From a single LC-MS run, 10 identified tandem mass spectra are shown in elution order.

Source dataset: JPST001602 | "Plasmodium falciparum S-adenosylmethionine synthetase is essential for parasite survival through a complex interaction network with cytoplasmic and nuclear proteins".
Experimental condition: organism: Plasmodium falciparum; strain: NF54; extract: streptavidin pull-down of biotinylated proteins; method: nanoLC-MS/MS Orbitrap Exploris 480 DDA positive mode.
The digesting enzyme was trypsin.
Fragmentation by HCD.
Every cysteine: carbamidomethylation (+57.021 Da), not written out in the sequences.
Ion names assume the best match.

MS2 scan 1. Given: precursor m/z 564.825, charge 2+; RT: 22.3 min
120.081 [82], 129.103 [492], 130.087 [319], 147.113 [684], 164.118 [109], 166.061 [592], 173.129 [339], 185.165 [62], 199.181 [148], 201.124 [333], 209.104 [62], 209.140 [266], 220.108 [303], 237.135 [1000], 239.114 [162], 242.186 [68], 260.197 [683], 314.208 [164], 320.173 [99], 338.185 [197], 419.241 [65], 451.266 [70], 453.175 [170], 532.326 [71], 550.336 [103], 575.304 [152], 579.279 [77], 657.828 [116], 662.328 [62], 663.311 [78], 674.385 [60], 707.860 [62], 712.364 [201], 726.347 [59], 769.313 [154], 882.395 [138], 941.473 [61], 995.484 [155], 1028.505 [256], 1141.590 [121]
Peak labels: 147.113: y1+ +K; 260.197: y2+ +I; 674.385: y6+; 451.266: y8++ +NL; 129.103: y1-H2O+; 130.087: y1-NH3+; 242.186: y2-H2O+
Best match: INNLNNVSIK [0.90]
Likely also present: VHTVLISTQHAEDIK, 3+, precursor 564.31. Ions: 237.135: b2+; 338.185: b3+; 550.336: b5+; 575.304: y5+; 712.364: y6+; 941.473: y8+; 1028.505: y9+; 1141.590: y10+

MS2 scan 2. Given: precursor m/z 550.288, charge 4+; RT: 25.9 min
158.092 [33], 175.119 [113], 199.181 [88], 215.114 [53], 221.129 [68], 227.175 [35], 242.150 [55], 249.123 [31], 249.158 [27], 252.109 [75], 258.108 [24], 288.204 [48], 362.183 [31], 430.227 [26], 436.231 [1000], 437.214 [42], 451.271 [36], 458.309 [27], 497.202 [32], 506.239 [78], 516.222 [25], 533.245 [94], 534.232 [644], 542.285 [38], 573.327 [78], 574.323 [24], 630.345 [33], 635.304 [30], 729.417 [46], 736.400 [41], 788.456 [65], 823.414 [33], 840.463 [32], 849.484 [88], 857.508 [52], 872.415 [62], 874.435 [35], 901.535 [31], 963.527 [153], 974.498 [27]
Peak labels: 573.327: y5+; 788.456: y7+ +SK; 901.535: y8+ +L; 451.271: y8++; 249.123: b2+ +TF; 635.304: b5+ +KEE; 221.129: a2+
Best match: TFKEEYEEQILSKPESIK [0.90]
Likely also present: HNLYDLAVR, 2+, precursor 550.80. Ions: 175.119: y1+; 252.109: b2+; 458.309: y4+; 736.400: y6+; 849.484: y7+; 963.527: y8+

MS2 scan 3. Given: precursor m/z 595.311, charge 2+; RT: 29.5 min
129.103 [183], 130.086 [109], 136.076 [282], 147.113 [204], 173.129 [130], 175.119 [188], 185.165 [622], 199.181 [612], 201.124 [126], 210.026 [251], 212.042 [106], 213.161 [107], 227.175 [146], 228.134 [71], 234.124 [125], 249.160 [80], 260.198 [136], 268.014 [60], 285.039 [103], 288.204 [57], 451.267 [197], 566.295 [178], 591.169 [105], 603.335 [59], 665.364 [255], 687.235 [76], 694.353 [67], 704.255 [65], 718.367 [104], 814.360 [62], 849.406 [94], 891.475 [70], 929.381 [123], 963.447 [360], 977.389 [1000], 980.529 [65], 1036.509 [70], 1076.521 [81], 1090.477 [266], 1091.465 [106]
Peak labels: 147.113: y1+ +K; 260.198: y2+ +I; 603.335: y5+ +DDI; 718.367: y6+ +D; 849.406: y7+ +M; 963.447: y8+ +N; 1076.521: y9+ +I; 227.175: b2+ +II; 129.103: y1-H2O+; 130.086: y1-NH3+; 199.181: a2+
Best match: IINMDDDIIK [0.99]

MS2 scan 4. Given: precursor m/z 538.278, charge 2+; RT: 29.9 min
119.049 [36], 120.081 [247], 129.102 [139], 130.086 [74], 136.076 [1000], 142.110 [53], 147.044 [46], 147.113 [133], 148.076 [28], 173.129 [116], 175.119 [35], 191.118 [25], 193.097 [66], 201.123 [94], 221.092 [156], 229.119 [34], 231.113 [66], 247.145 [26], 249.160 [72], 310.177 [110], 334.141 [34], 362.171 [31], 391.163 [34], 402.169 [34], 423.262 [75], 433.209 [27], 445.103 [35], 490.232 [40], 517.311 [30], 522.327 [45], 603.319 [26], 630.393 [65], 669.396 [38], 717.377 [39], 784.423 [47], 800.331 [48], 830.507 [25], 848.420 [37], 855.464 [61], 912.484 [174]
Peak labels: 147.113: y1+ +K; 310.177: y2+ +Y; 423.262: y3+ +L; 522.327: y4+ +V; 669.396: y5+ +F; 784.423: y6+ +D; 855.464: y7+ +A; 912.484: y8+ +G; 221.092: b2+ +YG; 129.102: y1-H2O+; 130.086: y1-NH3+; 193.097: a2+; 247.145: FV internal; 334.141: ADF internal; 362.171: DFV internal; 391.163: GADF internal; 433.209: ADFV internal; 120.081: imm F; 136.076: imm Y
Best match: YGADFVLYK [0.99]

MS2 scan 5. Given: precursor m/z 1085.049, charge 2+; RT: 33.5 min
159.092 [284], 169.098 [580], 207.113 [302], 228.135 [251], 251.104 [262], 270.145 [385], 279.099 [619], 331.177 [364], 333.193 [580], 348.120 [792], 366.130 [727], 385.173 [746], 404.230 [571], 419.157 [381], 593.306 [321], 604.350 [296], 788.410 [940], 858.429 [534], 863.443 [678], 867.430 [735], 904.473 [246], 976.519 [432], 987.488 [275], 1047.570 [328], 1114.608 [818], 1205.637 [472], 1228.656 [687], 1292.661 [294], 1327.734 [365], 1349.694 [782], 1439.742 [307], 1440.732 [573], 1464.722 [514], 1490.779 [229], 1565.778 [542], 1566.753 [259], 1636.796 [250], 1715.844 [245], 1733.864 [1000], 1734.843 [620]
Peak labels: 904.473: y8+; 1114.608: y10+ +PL; 1228.656: y11+ +N; 1327.734: y12+ +V; 1490.779: y13+ +Y; 251.104: b2+ +YS
Best match: YSSNLNYVNPLSQSINEVK [0.90]

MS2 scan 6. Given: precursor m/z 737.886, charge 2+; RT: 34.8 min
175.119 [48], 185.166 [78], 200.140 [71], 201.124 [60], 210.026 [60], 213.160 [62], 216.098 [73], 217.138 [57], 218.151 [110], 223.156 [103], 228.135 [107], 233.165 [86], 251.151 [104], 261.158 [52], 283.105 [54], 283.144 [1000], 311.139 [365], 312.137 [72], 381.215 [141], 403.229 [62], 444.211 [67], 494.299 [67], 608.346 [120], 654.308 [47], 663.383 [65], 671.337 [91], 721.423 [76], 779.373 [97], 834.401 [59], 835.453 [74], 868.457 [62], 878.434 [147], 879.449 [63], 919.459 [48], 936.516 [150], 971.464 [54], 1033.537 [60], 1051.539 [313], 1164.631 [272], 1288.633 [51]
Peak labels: 218.151: y2+ +AK; 381.215: y3+ +Y; 494.299: y4+ +I; 608.346: y5+ +N; 721.423: y6+ +L; 835.453: y7+ +N; 936.516: y8+ +T; 1051.539: y9+ +D; 1164.631: y10+ +L; 311.139: b2+ +YF; 200.140: y2-H2O+; 201.124: y2-NH3+; 1033.537: y9-H2O+; 283.144: a2+; 216.098: TN internal; 228.135: NL internal; 233.165: FL-CO internal; 261.158: FL internal; 444.211: LDTN internal
Best match: YFLDTNLNIYAK [0.99]

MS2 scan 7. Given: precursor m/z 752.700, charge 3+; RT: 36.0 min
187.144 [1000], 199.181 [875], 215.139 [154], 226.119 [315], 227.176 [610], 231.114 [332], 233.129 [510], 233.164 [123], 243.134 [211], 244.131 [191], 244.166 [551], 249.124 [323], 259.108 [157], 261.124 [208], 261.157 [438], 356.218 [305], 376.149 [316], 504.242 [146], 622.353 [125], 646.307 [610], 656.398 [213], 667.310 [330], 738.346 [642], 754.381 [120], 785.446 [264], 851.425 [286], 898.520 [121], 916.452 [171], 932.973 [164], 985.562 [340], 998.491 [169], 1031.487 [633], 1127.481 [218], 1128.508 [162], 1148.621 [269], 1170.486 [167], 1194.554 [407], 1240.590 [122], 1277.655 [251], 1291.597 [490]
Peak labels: 261.157: y2+ +NK; 504.242: y4+ +NE; 667.310: y5+ +Y; 738.346: y6+ +A; 851.425: y7+ +L; 998.491: y8+ +F; 932.973: y16++; 244.131: y2-NH3+; 259.108: b2-H2O+; 1127.481: b10-H2O+; 1240.590: b11-H2O+; 249.124: a2+
Best match: EFDPQGLDKDLFLAYNENK [0.90]
Likely also present: ILEYSIEGIEIPK, 2+, precursor 752.42. Ions: 227.176: b2+; 244.166: y2+; 356.218: b3+; 656.398: y6+; 785.446: y7+; 898.520: y8+; 985.562: y9+; 1148.621: y10+

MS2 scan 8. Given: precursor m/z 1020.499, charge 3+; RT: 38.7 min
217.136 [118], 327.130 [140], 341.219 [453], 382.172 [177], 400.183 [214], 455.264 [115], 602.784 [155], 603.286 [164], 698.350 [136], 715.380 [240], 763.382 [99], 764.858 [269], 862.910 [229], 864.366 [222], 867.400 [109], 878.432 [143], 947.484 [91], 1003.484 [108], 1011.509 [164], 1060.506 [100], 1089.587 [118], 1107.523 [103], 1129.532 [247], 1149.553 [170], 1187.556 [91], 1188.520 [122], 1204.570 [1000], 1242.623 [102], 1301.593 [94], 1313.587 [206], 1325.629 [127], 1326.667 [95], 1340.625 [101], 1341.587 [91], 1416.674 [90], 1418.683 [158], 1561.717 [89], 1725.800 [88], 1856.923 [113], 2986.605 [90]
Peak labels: 341.219: y3+ +PPK; 455.264: y4+ +N; 715.380: y6+ +PY; 878.432: y7+ +Y; 1107.523: y9+ +ND; 1204.570: y10+ +P; 602.784: y10++; 1418.683: y12+ +TI; 400.183: b5+; 764.858: b15++; 698.350: y6-NH3+; 1187.556: y10-NH3+; 382.172: b5-H2O+; 862.910: b17-H2O++; 327.130: PND internal; 603.286: y10++ M+1
Best match: GPSGTPYEGGHFILDITIPNDYPYNPPK [0.90]

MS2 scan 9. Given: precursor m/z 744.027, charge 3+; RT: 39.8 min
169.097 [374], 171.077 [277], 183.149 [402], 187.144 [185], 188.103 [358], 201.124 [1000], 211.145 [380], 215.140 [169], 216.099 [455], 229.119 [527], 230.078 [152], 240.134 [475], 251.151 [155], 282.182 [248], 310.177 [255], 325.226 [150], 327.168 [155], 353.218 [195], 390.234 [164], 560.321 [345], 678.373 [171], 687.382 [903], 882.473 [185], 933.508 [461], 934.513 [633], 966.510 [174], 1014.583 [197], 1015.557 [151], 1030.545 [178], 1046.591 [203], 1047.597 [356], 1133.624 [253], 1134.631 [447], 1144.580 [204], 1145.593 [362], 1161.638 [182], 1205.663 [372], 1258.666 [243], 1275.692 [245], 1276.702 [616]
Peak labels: 310.177: y2+ +YK; 560.321: y4+ +HI; 1014.583: y8+; 1161.638: y9+ +F; 1275.692: y10+ +N; 216.099: b2+ +NT; 1258.666: y10-NH3+; 188.103: a2+
Best match: NTSEFDNFNFNNLIHIYK [0.90]
Likely also present: LPAASLGDMVLATVK, 2+, precursor 743.42. Ions: 211.145: b2+; 282.182: b3+; 353.218: b4+; 933.508: y9+; 1046.591: y10+; 1133.624: y11+

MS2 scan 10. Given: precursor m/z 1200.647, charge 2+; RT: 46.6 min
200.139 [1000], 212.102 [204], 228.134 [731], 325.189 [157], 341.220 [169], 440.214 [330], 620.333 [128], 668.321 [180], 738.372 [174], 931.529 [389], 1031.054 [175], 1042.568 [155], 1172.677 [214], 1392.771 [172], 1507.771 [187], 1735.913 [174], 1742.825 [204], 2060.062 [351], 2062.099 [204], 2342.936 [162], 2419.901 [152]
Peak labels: 620.333: y5+; 931.529: y8+ +PIT; 1172.677: y10+ +IQ; 1392.771: y12+ +GY; 1507.771: y13+ +D; 1735.913: y15+ +DI; 2060.062: y18+ +PNL; 228.134: b2+ +NI; 341.220: b3+ +I; 1042.568: y9-NH3+; 200.139: a2+; 212.102: PN internal; 325.189: IPN internal; 440.214: PNLD internal; 668.321: PNLDID internal
Best match: NIIPNLDIDGYIQPITQTIMK [0.90]